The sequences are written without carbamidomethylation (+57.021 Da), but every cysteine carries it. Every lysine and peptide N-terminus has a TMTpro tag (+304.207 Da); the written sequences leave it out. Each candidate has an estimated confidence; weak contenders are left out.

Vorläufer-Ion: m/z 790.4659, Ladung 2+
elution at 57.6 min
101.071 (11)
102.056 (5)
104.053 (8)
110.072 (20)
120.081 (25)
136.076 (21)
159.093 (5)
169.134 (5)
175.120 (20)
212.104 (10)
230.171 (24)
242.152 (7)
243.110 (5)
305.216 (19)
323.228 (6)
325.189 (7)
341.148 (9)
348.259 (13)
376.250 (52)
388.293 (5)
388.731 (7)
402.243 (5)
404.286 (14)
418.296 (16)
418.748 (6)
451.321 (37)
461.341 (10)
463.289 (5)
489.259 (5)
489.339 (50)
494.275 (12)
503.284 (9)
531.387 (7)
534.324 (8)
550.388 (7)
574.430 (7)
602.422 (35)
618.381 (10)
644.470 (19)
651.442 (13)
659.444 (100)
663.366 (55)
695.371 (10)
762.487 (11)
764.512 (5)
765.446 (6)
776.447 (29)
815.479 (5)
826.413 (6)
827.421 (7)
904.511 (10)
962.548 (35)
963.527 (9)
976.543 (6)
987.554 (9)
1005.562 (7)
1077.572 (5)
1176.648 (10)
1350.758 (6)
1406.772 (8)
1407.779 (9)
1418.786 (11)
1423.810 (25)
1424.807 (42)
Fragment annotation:
175.120 y1 +R
815.479 y8
962.548 y9 +F
1077.572 y10 +D
1176.648 y11 +V
404.286 b1 +V
618.381 b3 +VD
765.446 b4 +F
976.543 b7-18
120.081 imm F
305.216 cleaved tag
Best match: VVDFAASLANLR 90%
Mass error: +7.5 ppm
Backbone bonds with an ion: 5 of 11
Protein: AN1-type zinc finger protein 1 (Zfand1, Q8BFR6)
Position in protein: 192-203
Species: Mus musculus
Neutral mass: 1578.917 Da
Likely interfering peptide: ASAELQTLLMNQLTVK (3+), giving y1 451.321, b2 463.289, b3 534.324, y2 550.388, y3 651.442, b4 663.366, b5 776.447, b6 904.511, b7 1005.562

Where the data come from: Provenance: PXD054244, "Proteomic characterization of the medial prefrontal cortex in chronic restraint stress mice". The sample derives from Mus musculus. Conditions of this sample: material: medial prefrontal cortex. The proteins were cleaved with trypsin. Recorded on Orbitrap Fusion Lumos.